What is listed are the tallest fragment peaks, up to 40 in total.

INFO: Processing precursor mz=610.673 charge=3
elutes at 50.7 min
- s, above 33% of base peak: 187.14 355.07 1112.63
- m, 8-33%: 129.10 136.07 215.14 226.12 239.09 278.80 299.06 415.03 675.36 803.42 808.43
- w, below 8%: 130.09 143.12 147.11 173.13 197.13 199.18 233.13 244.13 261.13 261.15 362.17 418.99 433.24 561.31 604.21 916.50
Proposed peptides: {"TIM(ox)IDKPVLQELTANK": "99%"}
Molecular formula: C80H140N20O26S | Intensity explained: 56% | Backbone bonds with an ion: 9 of 15 | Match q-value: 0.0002 | From protein: N-alpha-acetyltransferase 38, NatC auxiliary subunit (MAK31, P23059) | Protein positions: 65-80 | Organism: Saccharomyces cerevisiae | Measured neutral mass: 1828.997 Da | Order taken from the database: T1-I2, I4-K6, P7-V8, E11-L12, T13-A14
Peak identities: 147.11 is y1, 261.15 is y2, 433.24 is y4, 675.36 is y6, 803.42 is y7, 916.50 is y8, 1112.63 is y10, 808.43 is y14²⁺, 215.14 is b2, 362.17 is b3, 129.10 is y1-H2O, 130.09 is y1-NH3, 244.13 is y2-NH3, 197.13 is b2-H2O, 187.14 is a2, 233.13 is internal IM(ox)-CO, 261.13 is internal IM(ox)

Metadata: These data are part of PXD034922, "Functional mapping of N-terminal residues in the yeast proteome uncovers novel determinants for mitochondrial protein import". Sample species: Saccharomyces cerevisiae. Conditions of this sample: strain: BY4741; material: cells; genotype: MAK3-protein A tagged; treatment: bait Mak3p (NatC); extract: IgG affinity purification of translating ribosomes (sel-TRAP). Peptides were produced with trypsin as the protease. The mass spectrometer used was Q Exactive, with HCD as the fragmentation method.